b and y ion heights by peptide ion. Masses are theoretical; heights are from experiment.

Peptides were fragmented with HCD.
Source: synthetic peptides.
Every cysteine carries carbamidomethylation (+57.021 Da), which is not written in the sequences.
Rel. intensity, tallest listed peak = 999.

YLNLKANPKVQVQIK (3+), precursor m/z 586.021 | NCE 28
147.113;110(y1)  260.197;90(y2)  277.155;290(b2)  357.729;20(y6^2)  388.255;30(y3)
391.198;170(b3)  470.303;130(y8^2)  487.324;50(y4)  504.282;40(b4)  521.806;60(b9^2)
527.324;20(y9^2)  562.843;130(y10^2)  571.340;70(b10^2)  615.382;140(y5)  626.890;310(y11^2)
632.377;20(b5)  635.369;30(b11^2)  683.432;230(y12^2)  684.904;40(b12^2)  703.414;20(b6)
714.451;260(y6)  740.454;999(y13^2)  748.933;60(b13^2)  796.996;170(y14^2)  805.475;30(b14^2)
817.457;80(b7)  842.546;10(y7)  939.599;50(y8)  1042.604;10(b9)  1053.641;20(y9)
1124.679;30(y10)

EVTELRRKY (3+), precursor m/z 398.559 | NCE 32
182.081;10(y1)  310.176;10(y2)  368.235;200(y5^2)  432.756;190(y6^2)  483.280;999(y7^2)
506.799;30(b8^2)  532.814;80(y8^2)

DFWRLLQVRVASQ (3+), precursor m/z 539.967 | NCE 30
147.076;799(y1)  234.108;200(y2)  263.103;200(b2)  359.687;100(b5^2)  560.315;100(y5)
605.283;150(b4)  607.843;150(b9^2)  659.383;200(y6)  678.399;949(y11^2)  692.896;450(b11^2)
718.367;300(b5)  736.412;999(b12^2)  787.442;250(y7)  959.510;100(b7)

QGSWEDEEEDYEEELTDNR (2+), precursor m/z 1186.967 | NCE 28
175.119;55(y1)  186.087;55(b2)  273.119;185(b3)  289.162;721(y2)  404.189;481(y3)
459.199;74(b4)  505.237;999(y4)  588.241;148(b5)  618.321;647(y5)  703.268;74(b6)
747.363;592(y6)  832.311;74(b7)  876.406;740(y7)  961.353;74(b8)  1005.448;629(y8)
1050.911;130(y16^2)  1168.512;666(y9)  1205.423;74(b10)  1283.539;647(y10)  1412.581;574(y11)
1541.624;351(y12)  1670.666;74(y13)  1785.693;148(y14)

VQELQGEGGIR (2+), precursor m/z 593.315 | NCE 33
175.119;120(y1)  228.134;639(b2)  288.203;20(y2)  345.224;20(y3)  357.177;390(b3)
358.688;20(y7^2)  402.246;230(y4)  470.261;60(b4)  531.289;70(y5)  543.781;30(y10^2)
588.310;619(y6)  716.369;509(y7)  829.453;500(y8)  958.495;999(y9)  1086.554;30(y10)

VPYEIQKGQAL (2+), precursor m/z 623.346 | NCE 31
132.102;50(y1)  197.128;260(b2)  203.139;110(y2)  360.192;80(b3)  489.234;130(b4)
516.314;170(y5)  522.280;50(b9^2)  525.285;50(y9^2)  557.798;70(b10^2)  573.811;999(y10^2)
602.318;100(b5)  644.373;160(y6)  730.377;70(b6)  757.457;240(y7)  886.499;330(y8)
1049.563;310(y9)  1146.615;40(y10)

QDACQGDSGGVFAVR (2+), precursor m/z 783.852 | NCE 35
175.119;380(y1)  244.093;270(b2)  274.187;110(y2)  315.130;340(b3)  345.224;190(y3)
475.161;70(b4)  492.293;270(y4)  591.361;60(y5)  648.383;180(y6)  705.404;280(y7)
792.436;959(y8)  907.463;240(y9)  964.485;999(y10)  1092.543;330(y11)  1252.574;250(y12)
1323.611;180(y13)  1438.638;70(y14)

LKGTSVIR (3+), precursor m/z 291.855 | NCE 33
175.119;809(y1)  242.186;40(b2)  288.203;999(y2)  387.271;180(y3)  474.303;80(y4)
487.287;30(b5)  632.373;70(y6)

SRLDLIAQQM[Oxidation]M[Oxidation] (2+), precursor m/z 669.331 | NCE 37
166.053;649(y1)  244.140;80(b2)  313.089;639(y2)  349.713;20(b6^2)  357.224;30(b3)
385.232;40(b7^2)  441.147;130(y3)  449.261;20(b8^2)  472.251;999(b4)  513.291;30(b9^2)
569.206;20(y4)  585.336;889(b5)  586.808;10(b10^2)  640.243;30(y5)  698.420;989(b6)
769.457;659(b7)  897.515;639(b8)  1025.574;310(b9)  1172.609;20(b10)

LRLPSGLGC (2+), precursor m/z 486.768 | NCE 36
179.048;999(y1)  236.070;829(y2)  270.192;150(b2)  383.277;90(b3)  567.361;60(b5)
590.260;20(y6)  624.383;500(b6)  737.467;280(b7)  794.488;260(b8)  859.445;30(y8)

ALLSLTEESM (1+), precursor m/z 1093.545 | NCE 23
385.245;180(b4)  498.329;180(b5)  596.223;260(y5)  599.376;380(b6)  709.307;140(y6)
728.419;370(b7)  796.339;290(y7)  857.461;999(b8)  909.423;170(y8)  944.494;689(b9)

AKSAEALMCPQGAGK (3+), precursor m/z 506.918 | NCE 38
147.113;120(y1)  200.139;90(b2)  204.134;170(y2)  275.171;90(y3)  279.156;140(y6^2)
287.171;20(b3)  332.193;490(y4)  358.208;40(b4)  460.251;110(y5)  487.251;110(b5)
557.304;999(y6)  558.288;400(b6)  671.372;270(b7)  717.335;200(y7)  802.413;60(b8)
848.375;90(y8)

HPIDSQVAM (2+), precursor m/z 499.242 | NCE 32
150.058;699(y1)  221.095;420(y2)  235.119;160(b2)  339.664;40(b6^2)  348.203;60(b3)
463.230;80(b4)  550.262;110(b5)  678.321;999(b6)  763.365;60(y7)  777.389;390(b7)
848.426;140(b8)